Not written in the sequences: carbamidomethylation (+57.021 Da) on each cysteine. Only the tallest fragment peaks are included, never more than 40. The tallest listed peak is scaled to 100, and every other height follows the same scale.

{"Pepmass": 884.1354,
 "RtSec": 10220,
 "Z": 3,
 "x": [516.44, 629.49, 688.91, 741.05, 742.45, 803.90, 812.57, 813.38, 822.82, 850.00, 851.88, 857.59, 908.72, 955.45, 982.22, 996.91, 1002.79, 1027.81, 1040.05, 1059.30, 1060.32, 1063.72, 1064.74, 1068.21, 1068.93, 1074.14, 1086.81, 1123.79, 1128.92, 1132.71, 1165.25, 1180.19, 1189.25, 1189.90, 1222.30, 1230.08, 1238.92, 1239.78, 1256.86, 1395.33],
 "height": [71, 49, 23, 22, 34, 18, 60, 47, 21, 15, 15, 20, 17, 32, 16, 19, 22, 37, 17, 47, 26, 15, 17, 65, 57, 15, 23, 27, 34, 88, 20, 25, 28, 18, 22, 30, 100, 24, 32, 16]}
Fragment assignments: 516.44 (y4+); 629.49 (y5+); 688.91 (b14-H2O++); 742.45 (y6+); 812.57 (b16++); 857.59 (y7+); 955.45 (b19++); 1002.79 (b20-H2O++); 1027.81 (y9+); 1059.30 (b21-H2O++); 1068.21 (b21++); 1123.79 (b22-H2O++); 1128.92 (y10+); 1132.71 (b22++); 1165.25 (y22++); 1180.19 (b23-H2O++); 1189.25 (b23++); 1238.92 (b24++); 1256.86 (y11+)
Peptide: AHITLGCAGDVEAVQTGIDLLEIVR
ID confidence: very high, 99%
Chemical formula: C114H192N32O38S
Theoretical neutral mass: 2649.3796 Da
Error: +1.8 ppm
Share of listed intensity explained: 63%
Bond coverage: 11 of 24
Protein match: 2',3'-cyclic-nucleotide 3'-phosphodiesterase (CNP, P06623)
Protein positions: 308-332
Taxon: Bos taurus
Measured neutral mass: 2649.384 Da
Residues whose order the peaks leave open: A1-I3, T4-V14, G17-I18

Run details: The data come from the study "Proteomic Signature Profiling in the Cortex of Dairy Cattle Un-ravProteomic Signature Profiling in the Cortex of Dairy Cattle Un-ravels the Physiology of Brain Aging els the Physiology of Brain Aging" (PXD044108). The biological material was derived from Bos taurus. Sample details: material: brain cortex; health: healthy; treatment: adult (7-12 years). Digest: trypsin. Data were collected with CID fragmentation on LTQ Orbitrap. Fragment masses are of low resolution, good to about 0.5 m/z.